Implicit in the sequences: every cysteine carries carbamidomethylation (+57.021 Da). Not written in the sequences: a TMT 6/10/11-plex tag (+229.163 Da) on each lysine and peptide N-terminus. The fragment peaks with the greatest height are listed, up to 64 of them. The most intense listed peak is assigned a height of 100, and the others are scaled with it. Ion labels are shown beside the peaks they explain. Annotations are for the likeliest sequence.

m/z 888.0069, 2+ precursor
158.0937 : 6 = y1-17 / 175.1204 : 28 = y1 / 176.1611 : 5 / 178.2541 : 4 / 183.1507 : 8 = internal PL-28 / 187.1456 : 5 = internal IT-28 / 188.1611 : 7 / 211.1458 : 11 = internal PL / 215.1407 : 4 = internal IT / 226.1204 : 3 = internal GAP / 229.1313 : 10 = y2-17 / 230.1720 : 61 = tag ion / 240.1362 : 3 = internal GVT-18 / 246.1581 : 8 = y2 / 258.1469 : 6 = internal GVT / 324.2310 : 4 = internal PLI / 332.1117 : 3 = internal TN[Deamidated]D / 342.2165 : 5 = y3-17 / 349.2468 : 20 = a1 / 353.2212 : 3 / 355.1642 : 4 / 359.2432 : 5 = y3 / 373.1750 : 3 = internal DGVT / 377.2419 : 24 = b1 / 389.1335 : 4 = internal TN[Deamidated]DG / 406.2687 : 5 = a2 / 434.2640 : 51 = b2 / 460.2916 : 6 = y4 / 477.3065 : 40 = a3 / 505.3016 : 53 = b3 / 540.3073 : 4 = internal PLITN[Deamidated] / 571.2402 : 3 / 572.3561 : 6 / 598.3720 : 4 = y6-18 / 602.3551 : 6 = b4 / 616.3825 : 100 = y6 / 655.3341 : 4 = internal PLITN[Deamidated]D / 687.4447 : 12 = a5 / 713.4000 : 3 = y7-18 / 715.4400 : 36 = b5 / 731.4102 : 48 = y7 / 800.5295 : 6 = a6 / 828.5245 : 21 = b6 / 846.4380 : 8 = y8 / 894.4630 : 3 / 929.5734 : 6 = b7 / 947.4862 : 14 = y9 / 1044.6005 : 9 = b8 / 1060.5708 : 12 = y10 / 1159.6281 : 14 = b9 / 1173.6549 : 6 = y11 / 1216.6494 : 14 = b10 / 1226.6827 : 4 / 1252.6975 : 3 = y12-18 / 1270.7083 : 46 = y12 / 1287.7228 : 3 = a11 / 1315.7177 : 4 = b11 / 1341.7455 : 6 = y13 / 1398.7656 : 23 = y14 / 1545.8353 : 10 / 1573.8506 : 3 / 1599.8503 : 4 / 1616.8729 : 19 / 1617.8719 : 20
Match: FGAPLITN[Deamidated]DGVTIAR (99%)
Modifications: deamidation on N8
Formula: C77[13C]4H132N19[15N]O24
Intensity explained: 89%
Species: Desulfitobacterium hafniense
Order not shown by the fragments: none

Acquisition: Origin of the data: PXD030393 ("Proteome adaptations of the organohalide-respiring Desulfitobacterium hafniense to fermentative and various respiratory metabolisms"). Sample species: Desulfitobacterium hafniense DCB-2. Sample conditions: strain: DCB-2; material: cells; extract: OFF-Gel peptide fraction; fraction: 01. Protease used: trypsin. Acquisition: HCD on Orbitrap Fusion Lumos.